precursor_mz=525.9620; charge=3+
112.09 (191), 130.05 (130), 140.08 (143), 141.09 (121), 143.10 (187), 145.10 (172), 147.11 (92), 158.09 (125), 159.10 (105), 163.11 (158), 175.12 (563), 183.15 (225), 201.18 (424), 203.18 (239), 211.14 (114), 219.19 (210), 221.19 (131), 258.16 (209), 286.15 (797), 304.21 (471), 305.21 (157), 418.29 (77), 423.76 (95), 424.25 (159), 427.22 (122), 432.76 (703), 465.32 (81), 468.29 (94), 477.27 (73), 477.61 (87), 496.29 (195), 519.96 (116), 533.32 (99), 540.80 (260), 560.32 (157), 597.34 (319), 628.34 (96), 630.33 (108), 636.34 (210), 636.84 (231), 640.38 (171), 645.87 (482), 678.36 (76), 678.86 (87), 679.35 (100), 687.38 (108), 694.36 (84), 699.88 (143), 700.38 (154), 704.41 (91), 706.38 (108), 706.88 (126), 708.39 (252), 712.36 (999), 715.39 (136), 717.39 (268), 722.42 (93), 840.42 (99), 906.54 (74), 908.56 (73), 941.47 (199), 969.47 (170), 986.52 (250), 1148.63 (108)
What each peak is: y1 +R at 175.12, y2^2 +K[+304.2054] at 304.21, y4^2 +QE at 432.76, y6^2 +TD at 540.80, y8^2 +PL at 645.87, b1 +[+42.0106]-S at 130.05, b2 +R at 286.15, b4 +PL at 496.29, b5 +T at 597.34, b6 +D at 712.36, b7 +Q at 840.42, b8 +E at 969.47, y1-NH3 at 158.09, y4-H2O^2 at 423.76, y4-NH3^2 at 424.25, b6-H2O at 694.36, a2 at 258.16, a4 at 468.29, a8 at 941.47, precursor-H2O^3 at 519.96, internal PL-CO at 183.15, internal PL at 211.14, internal PLTD at 427.22, imm. R-NH3 at 112.09
First choice: [+42.0106]-SRPLTDQEK[+304.2054]R
Match probability: 99%
Modifications: acetylation on the N-terminus and an iTRAQ 8-plex tag on K9; Elemental formula: C59[13C]7H114N21[15N]O22; Calculated mass: 1574.8683 Da; Cleavages seen: 8 of 9; Residues the ladder does not order: P3-L4

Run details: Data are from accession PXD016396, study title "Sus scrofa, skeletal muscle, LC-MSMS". In terms of species, the sample is from Sus scrofa domesticus. Experimental condition: run type: fraction series; strain: Duroc x Landrace x Large White crossbred; material: longissimus dorsi skeletal muscle; multiplexed diets: control (1.31% lysine), lysine deficiency (0.83% lysine), lysine rescue, pooled reference; fraction: 8. The protease here was trypsin. The instrument was Orbitrap Fusion, and the fragmentation method was HCD.